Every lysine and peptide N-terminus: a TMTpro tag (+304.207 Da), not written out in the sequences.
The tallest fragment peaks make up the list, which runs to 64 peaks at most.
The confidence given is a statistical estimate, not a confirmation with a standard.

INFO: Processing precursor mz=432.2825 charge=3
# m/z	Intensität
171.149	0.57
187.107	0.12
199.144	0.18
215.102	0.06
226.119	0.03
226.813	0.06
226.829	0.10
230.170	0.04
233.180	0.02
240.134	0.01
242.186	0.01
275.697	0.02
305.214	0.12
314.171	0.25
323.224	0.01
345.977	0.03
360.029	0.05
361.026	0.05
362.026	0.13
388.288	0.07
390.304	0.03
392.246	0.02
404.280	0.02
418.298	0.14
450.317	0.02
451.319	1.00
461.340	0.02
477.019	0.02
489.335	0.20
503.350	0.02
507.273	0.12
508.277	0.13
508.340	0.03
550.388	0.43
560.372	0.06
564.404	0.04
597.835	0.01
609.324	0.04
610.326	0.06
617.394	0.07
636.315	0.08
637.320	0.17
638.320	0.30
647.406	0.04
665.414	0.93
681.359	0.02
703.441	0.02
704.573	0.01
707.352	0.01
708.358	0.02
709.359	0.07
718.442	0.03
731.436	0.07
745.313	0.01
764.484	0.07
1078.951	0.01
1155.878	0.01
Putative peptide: LAAGNLK
P(correct): 98%
Theoretical neutral mass: 1293.8266 Da | Error: -0.7 ppm | Matched intensity: 29% | Bond coverage: 6 of 6 | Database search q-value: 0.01 | Source protein: Uncharacterized protein (Bd3604, Q6MHE5) | Location: 101-107 | Taxon: Bdellovibrio bacteriovorus | Measured neutral mass: 1293.826 Da | Residues the ladder does not order: none
Peak labels:
- intact tag, 305.214
- a1, 390.304
- b1, 418.298
- y1, 451.319
- a2, 461.340
- b2, 489.335
- b3, 560.372
- y2, 564.404
- b4, 617.394
- a5, 703.441
- y4-NH3, 718.442
- b5, 731.436

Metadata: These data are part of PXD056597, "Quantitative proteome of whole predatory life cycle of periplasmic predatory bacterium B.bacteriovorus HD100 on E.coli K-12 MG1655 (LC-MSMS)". The sample was obtained from Bdellovibrio bacteriovorus HD100. Sample conditions: strain: HD100 and K-12 MG1655; material: cell pellet; genotype: wild type; medium: Ca/HEPES buffer. Proteins were subjected to digestion with trypsin. Instrument: Orbitrap Fusion Lumos.